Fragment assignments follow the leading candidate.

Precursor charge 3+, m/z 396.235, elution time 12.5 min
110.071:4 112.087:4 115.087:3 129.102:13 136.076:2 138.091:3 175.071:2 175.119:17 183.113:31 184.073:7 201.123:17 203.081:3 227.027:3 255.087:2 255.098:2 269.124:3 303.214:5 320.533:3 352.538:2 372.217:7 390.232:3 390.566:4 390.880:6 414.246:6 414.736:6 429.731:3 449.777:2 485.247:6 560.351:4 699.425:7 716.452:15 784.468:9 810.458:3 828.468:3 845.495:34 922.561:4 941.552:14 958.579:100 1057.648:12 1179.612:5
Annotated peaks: y1+ +R at 175.119, y2+ +K at 303.214, y4+ +EK at 560.351, y5+ +R at 716.452, y6+ +E at 845.495, y7+ +L at 958.579, y8+ +V at 1057.648, y5-NH3+ at 699.425, y6-NH3+ at 828.468, y6-H2O++ at 414.246, y6-NH3++ at 414.736, y7-NH3+ at 941.552, a2+ at 201.123, prec-H2O+++ at 390.232, R-NH3 immonium at 112.087
Candidates, best first:
1) EVLEREKKR (99%)
Modifications: none
Molecular formula: C50H91N17O16
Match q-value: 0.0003
From protein: Signal-transducing adaptor protein 1 (STAP1, Q9ULZ2)
Residues: 140-148
Organism: Homo sapiens
Observed mass: 1185.683 Da
Order not shown by the fragments: E6-K7

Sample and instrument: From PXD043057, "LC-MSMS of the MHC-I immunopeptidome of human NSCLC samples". The sample derives from Homo sapiens. Sample details: material: lung tumor tissue; clinical group: non-small cell lung carcinoma; extract: MHC class I immunoprecipitation (W6/32), eluted peptides. The analysis was done without digesting the sample with a protease. Acquisition instrument: orbitrap.